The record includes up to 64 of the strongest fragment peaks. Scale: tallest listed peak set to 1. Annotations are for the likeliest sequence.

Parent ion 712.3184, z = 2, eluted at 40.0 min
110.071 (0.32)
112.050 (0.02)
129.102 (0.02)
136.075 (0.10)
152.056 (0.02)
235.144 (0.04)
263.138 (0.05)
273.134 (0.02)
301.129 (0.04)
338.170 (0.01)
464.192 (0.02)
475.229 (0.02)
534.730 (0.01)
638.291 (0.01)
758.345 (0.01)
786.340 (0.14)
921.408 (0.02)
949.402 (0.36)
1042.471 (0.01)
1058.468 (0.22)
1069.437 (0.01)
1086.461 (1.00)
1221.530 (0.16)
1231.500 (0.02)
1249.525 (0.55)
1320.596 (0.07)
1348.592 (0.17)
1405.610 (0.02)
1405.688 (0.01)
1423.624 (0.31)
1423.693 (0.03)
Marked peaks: 110.071 is immonium H | 136.075 is immonium Y | 235.144 is internal YV-CO | 263.138 is internal YV | 273.134 is internal YH-CO | 301.129 is internal YH | 338.170 is y3 | 464.192 is internal YHY | 475.229 is y4 | 534.730 is b8-H2O^2 | 638.291 is y5 | 758.345 is a6 | 786.340 is b6 | 921.408 is a7 | 949.402 is b7 | 1058.468 is a8 | 1069.437 is b8-NH3 | 1086.461 is b8 | 1221.530 is a9 | 1249.525 is b9 | 1320.596 is a10 | 1348.592 is b10 | 1423.624 is precursor
Proposed peptide: RYYSSEYHYVG, near certain
Molecular formula: C66H86N16O20 | Matched intensity: 96% | Bond coverage: 5 of 10 | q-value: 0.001 | From protein: Dipeptidyl peptidase 1 (CTSC, P53634) | Neutral mass: 1422.622 Da

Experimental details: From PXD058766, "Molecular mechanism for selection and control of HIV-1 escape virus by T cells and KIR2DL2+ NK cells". The study's record names Homo sapiens and Human immunodeficiency virus 1. The sample: strain: CD4.221-C*12:02; material: B lymphoblastoid cells; treatment: HIV-1 NL4-3 infection; genotype: virus wild type; time: 3 days post infection; extract: HLA class I peptides (W6/32 immunoprecipitation); fraction: odd fraction pool. No protease digestion was performed before the peptides were measured. Acquisition was done on Q Exactive HF.